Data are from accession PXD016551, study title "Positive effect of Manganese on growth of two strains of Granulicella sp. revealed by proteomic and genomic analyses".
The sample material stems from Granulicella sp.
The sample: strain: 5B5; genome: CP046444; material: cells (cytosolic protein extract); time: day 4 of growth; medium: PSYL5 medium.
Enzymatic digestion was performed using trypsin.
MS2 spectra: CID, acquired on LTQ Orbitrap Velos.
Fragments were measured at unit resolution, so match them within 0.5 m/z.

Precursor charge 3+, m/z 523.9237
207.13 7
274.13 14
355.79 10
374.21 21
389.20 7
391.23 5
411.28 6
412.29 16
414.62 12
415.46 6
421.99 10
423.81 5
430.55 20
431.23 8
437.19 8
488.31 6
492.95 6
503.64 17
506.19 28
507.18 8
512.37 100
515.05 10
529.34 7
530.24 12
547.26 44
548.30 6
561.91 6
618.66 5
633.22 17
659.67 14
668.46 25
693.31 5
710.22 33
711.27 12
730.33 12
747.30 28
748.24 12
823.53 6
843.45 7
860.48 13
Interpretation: no peptide assigned